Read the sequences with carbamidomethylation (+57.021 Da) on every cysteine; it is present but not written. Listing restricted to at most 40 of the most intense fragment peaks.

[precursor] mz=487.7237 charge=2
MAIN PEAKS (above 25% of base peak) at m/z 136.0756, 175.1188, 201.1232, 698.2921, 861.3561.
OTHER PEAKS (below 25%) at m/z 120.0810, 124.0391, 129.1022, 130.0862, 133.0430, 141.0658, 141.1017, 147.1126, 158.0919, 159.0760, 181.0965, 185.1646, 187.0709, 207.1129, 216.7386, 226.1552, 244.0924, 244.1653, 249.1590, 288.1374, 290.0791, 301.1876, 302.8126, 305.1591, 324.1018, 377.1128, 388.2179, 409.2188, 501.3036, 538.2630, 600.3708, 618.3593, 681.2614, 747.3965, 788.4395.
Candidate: IYCESFR
How sure: firm, 99%
Modified residues: only the fixed ones
Elemental formula: C43H63N11O13S
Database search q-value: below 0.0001
Order not fixed by the main ion series: S5-F6
Labelled peaks: 120.0810 is Imm-F, 133.0430 is Imm-C(cam), 136.0756 is Imm-Y, 158.0919 is y1-NH3, 175.1188 is y1, 249.1590 is a2, 290.0791 is int CE, 305.1591 is y2-NH3, 324.1018 is int YC, 377.1128 is int CES, 409.2188 is y3, 538.2630 is y4, 681.2614 is y5-NH3, 698.2921 is y5, 861.3561 is y6
Probably mixed in: GEGMVLSGPK (2+, m/z 487.75): 147.1126 is y1, 187.0709 is b2, 244.0924 is b3, 244.1653 is y2, 301.1876 is y3, 388.2179 is y4, 501.3036 is y5, 600.3708 is y6

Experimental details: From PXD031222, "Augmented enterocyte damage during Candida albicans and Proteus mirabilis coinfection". The study covers Candida albicans and Proteus mirabilis HI4320. Sample details: strain: HI4320; medium: KBM cell culture medium; treatment: none (unconditioned medium); time: 5 h. Digest: trypsin. Tandem mass spectra were obtained on Q Exactive HF.